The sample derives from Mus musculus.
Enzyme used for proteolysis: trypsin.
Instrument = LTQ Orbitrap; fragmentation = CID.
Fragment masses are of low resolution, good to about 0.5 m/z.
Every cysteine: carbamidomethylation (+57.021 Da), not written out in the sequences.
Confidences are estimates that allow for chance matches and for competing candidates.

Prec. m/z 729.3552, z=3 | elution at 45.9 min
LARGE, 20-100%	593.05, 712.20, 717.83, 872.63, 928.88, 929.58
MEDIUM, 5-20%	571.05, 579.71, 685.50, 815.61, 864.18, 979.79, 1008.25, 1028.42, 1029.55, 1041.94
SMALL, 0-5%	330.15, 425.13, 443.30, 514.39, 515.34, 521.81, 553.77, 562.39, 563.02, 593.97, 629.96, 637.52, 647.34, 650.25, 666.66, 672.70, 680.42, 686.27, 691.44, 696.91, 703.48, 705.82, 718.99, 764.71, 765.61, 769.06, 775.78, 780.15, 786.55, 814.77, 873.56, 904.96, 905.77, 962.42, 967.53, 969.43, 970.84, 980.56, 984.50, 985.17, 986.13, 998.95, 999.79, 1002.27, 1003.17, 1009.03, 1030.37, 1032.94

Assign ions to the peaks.
b4 at 330.15 | b5-H2O at 425.13 | b5 at 443.30 | b11-H2O²⁺ at 571.05 | b11²⁺ at 579.71 | y9²⁺ at 593.05 | y13²⁺ at 815.61 | y14²⁺ at 872.63 | y15²⁺ at 928.88 | y16²⁺ at 979.79 | b10-H2O at 984.50 | y17²⁺ at 1008.25 | y8 at 1028.42 | y8 iso1 at 1029.55

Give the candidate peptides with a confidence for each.
NGGTLNTCALRPMYIYGER
ID confidence: 99%
Not ruled out: none in contention

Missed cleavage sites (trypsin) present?
None were missed.

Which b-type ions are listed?
b4, b5 and b11.

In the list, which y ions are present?
y8, y9, y13, y14, y15, y16 and y17.

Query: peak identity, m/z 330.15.
m/z 330.15 corresponds to b4, i.e. the first 4 residues (NGGT), charge 1+.